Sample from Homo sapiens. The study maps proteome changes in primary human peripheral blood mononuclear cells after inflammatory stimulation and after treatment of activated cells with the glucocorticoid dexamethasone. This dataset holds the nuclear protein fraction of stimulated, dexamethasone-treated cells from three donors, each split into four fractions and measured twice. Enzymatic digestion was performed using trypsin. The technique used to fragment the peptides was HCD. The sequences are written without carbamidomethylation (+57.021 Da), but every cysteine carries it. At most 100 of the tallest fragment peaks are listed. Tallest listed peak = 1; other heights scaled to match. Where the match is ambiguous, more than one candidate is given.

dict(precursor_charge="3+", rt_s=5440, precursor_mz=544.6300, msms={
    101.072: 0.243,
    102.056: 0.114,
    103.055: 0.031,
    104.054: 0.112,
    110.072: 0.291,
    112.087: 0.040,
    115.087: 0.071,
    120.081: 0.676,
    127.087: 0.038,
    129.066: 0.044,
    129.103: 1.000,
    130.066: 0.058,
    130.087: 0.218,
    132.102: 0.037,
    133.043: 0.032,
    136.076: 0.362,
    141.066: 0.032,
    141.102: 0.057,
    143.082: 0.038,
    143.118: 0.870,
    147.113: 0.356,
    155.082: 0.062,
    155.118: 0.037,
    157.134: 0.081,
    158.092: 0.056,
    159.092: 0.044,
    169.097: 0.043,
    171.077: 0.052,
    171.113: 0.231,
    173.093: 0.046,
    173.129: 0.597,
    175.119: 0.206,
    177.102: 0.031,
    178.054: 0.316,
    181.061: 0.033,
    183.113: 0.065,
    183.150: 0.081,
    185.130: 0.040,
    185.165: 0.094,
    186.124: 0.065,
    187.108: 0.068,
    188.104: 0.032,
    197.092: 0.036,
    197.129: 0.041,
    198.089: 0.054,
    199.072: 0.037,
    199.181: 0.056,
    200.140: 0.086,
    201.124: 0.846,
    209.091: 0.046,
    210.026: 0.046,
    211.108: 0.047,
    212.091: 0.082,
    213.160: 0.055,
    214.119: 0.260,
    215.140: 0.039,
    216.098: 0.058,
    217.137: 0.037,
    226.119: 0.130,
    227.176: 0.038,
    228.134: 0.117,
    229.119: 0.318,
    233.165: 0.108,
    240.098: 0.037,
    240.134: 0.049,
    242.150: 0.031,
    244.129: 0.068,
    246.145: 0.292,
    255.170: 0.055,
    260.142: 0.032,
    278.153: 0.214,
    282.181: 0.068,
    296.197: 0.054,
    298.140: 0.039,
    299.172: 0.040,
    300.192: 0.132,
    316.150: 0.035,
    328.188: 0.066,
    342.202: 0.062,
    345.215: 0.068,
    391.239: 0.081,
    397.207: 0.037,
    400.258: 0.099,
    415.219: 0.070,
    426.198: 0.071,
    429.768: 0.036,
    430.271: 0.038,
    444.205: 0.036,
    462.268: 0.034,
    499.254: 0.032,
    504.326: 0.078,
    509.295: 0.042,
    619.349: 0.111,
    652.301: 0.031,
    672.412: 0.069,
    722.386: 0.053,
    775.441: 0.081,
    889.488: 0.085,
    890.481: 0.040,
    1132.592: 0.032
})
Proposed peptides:
#1 AVQSLDKNGVDLLMK at M+1 (likely)
#2 AVQSLDKN[Deamidated]GVDLLMK (long shot)
Neutral mass: 1630.868 Da (M+1 peak)
Interpreted peaks for the leading candidate:
immonium Q	101.072
immonium M	104.054
y(1)-18	129.103
y(1)-17	130.087
a(2)	143.118
y(1)	147.113
b(2)	171.113
y(2)-18	260.142
y(2)	278.153
int. SLD-18	298.140
b(3)	299.172
int. SLD	316.150
int. VDL	328.188
int. DLL	342.202
y(3)	391.239
y(4)	504.326
y(9)^2	509.295
y(5)	619.349
y(13)-17^2	722.386
y(7)	775.441
y(8)	889.488
y(10)	1132.592